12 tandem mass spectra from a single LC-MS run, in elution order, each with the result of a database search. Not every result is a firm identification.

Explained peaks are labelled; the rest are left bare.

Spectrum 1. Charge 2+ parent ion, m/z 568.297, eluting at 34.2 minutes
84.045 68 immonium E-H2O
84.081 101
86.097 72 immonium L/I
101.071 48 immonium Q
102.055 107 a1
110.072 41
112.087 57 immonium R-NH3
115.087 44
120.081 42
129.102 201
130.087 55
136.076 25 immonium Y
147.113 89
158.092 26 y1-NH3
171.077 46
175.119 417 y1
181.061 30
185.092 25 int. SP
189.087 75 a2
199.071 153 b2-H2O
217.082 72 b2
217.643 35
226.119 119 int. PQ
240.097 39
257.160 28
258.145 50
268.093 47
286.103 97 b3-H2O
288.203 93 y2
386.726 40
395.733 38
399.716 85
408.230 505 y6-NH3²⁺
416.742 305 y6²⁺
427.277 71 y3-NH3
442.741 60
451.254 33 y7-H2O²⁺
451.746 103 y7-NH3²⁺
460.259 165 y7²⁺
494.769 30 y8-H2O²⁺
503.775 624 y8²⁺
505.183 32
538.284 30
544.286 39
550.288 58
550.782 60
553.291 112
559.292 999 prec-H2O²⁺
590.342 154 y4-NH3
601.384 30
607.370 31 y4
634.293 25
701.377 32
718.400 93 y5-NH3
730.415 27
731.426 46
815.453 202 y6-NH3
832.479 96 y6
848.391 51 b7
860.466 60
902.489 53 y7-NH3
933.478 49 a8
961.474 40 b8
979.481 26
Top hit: ESSPQYRLR [99%]
Intensity explained: 75%

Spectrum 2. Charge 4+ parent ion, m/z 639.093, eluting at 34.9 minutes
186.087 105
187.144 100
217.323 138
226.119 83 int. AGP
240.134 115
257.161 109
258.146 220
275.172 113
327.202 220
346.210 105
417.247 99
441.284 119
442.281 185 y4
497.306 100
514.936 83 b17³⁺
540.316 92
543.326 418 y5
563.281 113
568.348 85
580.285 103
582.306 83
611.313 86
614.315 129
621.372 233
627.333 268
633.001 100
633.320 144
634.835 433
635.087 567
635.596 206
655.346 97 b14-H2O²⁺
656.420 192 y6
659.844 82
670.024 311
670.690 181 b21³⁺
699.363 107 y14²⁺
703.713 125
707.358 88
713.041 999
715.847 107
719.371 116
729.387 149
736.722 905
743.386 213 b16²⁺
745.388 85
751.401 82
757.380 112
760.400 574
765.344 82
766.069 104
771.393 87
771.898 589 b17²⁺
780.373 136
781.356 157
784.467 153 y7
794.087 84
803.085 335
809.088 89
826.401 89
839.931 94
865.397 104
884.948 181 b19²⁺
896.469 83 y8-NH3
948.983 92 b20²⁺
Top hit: ARAGPPGAHRSPATSAGPEQLTGLPR selected as M+1 [90%]
Intensity explained: 22%

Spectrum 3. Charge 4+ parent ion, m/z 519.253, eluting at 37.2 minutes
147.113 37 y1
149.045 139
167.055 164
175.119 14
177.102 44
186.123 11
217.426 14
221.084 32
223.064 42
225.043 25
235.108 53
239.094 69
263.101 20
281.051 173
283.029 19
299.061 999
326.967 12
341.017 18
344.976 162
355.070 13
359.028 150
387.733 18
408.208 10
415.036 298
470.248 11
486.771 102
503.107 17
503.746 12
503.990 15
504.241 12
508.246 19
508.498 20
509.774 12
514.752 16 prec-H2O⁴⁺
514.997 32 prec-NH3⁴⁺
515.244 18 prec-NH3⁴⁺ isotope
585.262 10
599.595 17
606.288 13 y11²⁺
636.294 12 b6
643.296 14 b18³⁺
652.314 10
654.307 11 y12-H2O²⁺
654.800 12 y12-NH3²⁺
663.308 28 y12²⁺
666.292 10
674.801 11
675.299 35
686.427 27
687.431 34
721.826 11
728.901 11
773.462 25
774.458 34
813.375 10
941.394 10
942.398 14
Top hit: KTGYGEINGNAGEREISLK with a calcium ion in place of two protons (+37.947 Da) (unlocalised) [35%]

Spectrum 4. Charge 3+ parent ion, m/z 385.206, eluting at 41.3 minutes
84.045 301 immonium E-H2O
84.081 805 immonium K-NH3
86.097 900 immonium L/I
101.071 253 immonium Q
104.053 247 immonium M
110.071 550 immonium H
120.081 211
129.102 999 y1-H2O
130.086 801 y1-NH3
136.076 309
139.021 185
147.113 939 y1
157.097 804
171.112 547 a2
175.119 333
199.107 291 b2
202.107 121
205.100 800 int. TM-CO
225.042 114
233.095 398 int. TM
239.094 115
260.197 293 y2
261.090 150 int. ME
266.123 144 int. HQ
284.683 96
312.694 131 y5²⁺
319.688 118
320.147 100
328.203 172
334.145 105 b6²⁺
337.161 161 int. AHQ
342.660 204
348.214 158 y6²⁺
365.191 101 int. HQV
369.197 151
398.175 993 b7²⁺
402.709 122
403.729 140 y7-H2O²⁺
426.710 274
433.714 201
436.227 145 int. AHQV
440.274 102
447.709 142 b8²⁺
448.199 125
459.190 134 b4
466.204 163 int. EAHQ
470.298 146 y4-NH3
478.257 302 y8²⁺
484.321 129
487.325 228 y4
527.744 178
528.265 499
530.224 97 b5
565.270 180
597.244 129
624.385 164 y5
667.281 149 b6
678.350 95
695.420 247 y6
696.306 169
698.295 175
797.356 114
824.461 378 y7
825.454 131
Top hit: PTMEAHQVIK [99%]
Intensity explained: 69%

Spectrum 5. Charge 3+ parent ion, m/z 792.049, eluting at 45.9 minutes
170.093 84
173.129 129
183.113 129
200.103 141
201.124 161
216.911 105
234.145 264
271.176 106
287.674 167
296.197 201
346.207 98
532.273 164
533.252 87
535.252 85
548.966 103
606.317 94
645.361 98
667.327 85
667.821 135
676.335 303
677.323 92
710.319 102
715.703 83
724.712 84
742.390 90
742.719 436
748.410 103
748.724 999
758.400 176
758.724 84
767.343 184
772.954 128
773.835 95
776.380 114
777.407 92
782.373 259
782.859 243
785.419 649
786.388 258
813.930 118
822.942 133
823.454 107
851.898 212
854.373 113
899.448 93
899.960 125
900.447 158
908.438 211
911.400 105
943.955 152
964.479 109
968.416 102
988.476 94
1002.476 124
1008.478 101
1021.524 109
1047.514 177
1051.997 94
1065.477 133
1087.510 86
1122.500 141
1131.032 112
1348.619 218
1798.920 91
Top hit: unknown

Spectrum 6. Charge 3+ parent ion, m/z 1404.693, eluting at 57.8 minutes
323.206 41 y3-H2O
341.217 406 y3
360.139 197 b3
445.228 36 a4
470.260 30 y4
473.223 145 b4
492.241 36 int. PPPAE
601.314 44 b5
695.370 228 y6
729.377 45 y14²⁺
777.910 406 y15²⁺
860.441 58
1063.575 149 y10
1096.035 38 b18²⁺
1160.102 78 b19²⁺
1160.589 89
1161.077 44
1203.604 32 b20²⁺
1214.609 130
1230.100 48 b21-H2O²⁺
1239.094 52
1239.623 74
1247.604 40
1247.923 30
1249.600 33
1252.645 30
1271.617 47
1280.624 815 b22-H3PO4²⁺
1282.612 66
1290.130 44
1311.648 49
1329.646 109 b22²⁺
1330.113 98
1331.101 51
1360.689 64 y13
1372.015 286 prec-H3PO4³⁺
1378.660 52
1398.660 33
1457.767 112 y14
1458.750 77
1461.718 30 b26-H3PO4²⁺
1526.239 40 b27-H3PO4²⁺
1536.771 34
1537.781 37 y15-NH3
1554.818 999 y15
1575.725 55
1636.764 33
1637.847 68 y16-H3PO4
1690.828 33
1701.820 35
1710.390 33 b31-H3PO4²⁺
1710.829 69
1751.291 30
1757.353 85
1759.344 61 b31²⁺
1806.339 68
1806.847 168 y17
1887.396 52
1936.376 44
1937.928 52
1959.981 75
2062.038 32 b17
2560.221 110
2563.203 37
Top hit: TEELKPQVEEKHLEELEEKSAT[Phospho]PPPAEPASLPQEPPK [60%]; else TEELKPQVEEKHLEELEEKS[Phospho]ATPPPAEPASLPQEPPK [30%]

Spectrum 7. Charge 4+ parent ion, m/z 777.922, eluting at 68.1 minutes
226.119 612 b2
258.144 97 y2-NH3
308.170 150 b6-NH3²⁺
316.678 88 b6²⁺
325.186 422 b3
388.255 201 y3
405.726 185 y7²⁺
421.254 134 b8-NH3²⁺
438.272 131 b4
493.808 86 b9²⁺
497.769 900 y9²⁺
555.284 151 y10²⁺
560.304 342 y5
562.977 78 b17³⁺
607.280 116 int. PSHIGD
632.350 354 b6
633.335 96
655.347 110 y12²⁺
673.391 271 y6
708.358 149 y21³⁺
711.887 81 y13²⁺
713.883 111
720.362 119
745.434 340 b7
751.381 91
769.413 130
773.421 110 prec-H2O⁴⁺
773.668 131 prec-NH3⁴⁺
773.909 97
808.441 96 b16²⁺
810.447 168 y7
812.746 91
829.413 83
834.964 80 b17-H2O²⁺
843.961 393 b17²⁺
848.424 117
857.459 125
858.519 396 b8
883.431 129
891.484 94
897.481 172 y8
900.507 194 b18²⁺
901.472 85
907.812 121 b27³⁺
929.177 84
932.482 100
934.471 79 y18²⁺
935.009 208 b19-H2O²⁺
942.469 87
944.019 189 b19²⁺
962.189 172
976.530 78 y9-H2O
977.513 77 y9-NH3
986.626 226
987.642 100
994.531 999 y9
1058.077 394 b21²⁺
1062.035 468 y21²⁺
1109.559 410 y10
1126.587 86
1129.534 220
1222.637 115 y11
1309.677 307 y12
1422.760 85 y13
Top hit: PQVLGHILKPGTTESGALSLDPSHIGDLQK [99%]
Intensity explained: 81%

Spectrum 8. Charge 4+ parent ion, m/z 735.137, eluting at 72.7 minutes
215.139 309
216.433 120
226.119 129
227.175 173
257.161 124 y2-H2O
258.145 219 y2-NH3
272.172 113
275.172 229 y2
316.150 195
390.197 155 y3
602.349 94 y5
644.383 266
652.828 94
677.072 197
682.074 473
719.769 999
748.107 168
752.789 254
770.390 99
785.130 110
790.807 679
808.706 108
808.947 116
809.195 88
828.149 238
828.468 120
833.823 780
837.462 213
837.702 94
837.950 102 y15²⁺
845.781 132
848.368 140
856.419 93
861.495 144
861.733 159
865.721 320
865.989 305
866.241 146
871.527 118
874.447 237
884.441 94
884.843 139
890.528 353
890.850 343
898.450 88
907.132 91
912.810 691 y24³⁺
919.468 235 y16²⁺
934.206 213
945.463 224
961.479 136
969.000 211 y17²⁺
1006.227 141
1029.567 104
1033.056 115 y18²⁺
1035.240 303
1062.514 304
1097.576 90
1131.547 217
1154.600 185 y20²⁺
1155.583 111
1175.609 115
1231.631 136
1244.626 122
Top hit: TVSDLIDQKVYELQASRVSSDVIDQK selected as M+1 [90%]
Intensity explained: 17%

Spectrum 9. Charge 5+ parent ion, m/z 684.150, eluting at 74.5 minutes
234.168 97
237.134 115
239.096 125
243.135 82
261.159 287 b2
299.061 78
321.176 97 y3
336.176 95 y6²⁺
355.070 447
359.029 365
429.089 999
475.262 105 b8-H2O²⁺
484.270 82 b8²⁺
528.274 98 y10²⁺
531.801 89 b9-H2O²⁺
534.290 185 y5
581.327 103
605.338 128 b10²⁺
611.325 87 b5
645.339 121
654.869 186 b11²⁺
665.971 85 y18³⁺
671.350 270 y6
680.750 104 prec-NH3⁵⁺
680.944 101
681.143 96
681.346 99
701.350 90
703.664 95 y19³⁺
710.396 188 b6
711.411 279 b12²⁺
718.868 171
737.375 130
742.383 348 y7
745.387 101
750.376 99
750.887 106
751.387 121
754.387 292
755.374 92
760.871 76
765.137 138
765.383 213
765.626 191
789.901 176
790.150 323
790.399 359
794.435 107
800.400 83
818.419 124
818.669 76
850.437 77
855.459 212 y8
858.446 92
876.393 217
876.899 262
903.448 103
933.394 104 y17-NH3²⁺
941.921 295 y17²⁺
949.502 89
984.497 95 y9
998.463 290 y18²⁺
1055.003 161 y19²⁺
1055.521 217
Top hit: FLVHNVKELEVLLM[Oxidation]CNKS[Dehydrated]YCAEIAHNVSSK [75%]

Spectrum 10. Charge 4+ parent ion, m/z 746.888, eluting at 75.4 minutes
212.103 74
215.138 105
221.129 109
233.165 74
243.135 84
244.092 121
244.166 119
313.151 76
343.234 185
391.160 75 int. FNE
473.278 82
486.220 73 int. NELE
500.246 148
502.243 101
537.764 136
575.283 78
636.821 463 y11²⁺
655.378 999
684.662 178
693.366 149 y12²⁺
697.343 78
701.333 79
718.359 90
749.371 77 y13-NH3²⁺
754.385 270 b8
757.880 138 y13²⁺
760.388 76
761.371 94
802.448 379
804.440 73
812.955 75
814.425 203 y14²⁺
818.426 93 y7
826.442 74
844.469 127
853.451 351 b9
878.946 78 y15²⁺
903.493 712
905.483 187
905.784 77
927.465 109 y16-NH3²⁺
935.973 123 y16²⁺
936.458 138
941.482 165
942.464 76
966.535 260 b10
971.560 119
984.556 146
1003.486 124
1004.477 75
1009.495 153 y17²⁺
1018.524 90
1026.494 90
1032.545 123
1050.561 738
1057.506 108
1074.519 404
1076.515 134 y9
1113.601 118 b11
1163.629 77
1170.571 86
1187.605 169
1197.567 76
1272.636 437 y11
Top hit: GPARSGVEVLFNELEIPVEEHSFGRSK selected as M+1 [90%]
Intensity explained: 30%

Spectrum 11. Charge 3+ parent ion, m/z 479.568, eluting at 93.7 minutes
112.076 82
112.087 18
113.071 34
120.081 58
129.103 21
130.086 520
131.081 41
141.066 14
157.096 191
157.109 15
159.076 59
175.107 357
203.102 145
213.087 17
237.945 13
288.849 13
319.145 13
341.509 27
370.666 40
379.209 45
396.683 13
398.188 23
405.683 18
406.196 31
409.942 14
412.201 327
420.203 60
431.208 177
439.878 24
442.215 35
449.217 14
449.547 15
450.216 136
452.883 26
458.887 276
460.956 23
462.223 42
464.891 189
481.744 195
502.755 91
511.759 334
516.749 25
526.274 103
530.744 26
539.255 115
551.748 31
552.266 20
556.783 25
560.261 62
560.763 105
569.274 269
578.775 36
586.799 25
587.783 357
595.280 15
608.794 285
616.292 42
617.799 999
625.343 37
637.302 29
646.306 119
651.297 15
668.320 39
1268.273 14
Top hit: none found

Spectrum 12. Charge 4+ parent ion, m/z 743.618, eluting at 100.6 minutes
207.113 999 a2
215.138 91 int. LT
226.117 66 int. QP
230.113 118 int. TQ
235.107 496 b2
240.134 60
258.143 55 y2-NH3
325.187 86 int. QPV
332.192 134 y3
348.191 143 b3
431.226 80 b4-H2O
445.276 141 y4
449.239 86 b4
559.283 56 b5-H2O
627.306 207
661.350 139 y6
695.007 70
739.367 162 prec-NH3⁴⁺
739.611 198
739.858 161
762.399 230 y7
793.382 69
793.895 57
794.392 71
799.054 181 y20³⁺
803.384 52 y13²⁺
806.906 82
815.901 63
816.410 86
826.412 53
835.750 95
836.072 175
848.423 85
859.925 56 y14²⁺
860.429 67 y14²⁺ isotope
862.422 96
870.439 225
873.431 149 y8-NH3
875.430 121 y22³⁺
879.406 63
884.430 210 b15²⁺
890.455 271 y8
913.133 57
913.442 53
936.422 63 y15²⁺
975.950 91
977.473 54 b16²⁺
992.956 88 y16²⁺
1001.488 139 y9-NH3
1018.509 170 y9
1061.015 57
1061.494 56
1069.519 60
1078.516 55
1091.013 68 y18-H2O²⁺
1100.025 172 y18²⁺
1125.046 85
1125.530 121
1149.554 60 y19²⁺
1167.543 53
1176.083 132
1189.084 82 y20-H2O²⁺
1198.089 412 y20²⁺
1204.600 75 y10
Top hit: SFLTQPVTLLDIYTHWQQTSELGQK + a calcium ion in place of two protons (+37.947 Da) (site open) [90%]

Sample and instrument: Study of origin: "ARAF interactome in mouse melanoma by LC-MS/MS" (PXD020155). This one is from Mus musculus. Experimental condition: strain: NRAS-mutated mouse melanoma cells; material: cultured melanoma cells; medium: HAM F-12 with 10% fetal bovine serum; extract: anti-ARAF immunoprecipitation, on-bead tryptic digest. Proteolysis was carried out with trypsin. Note that the data were acquired on Q Exactive HF-X with HCD fragmentation.